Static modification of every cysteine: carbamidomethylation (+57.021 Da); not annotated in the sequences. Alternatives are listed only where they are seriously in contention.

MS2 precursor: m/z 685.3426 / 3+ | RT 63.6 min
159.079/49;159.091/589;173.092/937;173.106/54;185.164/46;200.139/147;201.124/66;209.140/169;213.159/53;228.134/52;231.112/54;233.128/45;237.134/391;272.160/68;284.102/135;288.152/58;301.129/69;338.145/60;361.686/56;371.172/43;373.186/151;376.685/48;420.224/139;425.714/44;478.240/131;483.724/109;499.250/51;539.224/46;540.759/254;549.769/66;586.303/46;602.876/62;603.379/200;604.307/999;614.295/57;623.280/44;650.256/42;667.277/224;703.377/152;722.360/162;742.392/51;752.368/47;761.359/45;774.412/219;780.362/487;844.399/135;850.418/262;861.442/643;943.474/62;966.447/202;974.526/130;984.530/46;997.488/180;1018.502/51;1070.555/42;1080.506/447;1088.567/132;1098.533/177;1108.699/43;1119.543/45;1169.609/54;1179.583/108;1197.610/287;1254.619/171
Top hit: AEHSNQLWNISAVPSWSK (99%)
Molecular formula: C92H136N26O28
Calculated mass: 2053.0017 Da
Intensity explained: 58%
Bonds covered: 11 of 17
Observed mass: 2053.006 Da
Residues whose order the peaks leave open: A1-H3, S4-N5, P14-S15, W16-K18
Fragment assignments: 159.091 imm. W, 173.092 a_2, 200.139 internal NI-CO, 201.124 internal IS, 228.134 internal NI, 272.160 internal ISA, 301.129 internal WN, 338.145 b_3, 371.172 internal PSW, 420.224 y_3, 483.724 b_8^2, 539.224 b_5, 586.303 y_5-H2O, 604.307 y_5, 650.256 b_6-NH3, 667.277 b_6, 703.377 y_6, 752.368 a_7, 774.412 y_7, 780.362 b_7, 850.418 y_15-NH3^2, 861.442 y_8, 966.447 b_8, 974.526 y_9, 1070.555 y_10-H2O, 1088.567 y_10

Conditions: Origin (species): Homo sapiens. Recorded for this sample: strain: HCA2-hTert; material: primary fibroblasts; genotype: ATG7 knockout; treatment: heavy SILAC labeling (13C6 Arg, 13C6 Lys); time: 6 days of labeling; medium: SILAC MEM with 15% dialyzed FBS; setting: confluent quiescent culture. Method used for fragmentation: HCD.